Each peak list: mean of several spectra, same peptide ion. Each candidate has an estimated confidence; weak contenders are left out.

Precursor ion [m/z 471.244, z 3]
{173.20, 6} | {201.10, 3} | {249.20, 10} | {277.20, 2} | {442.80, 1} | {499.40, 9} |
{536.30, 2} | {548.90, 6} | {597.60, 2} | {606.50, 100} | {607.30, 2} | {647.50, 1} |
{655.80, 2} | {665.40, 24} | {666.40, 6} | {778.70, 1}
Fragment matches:
173.20 → a2
201.10 → b2
499.40 → y8 2+
548.90 → y9 2+
606.50 → y10 2+
Match: TVDVINEIRESH (0.90)
Modified residues: none | Elemental formula: C59H98N18O22 | Calculated mass: 1410.7103 Da | Share of listed intensity explained: 70% | Species: Schizosaccharomyces pombe | Order not shown by the fragments: T1-V2, I5-H12

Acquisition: Taxonomy: Schizosaccharomyces pombe. Which fragmentation method? CID. Fragments were measured at unit resolution, so match them within 0.5 m/z.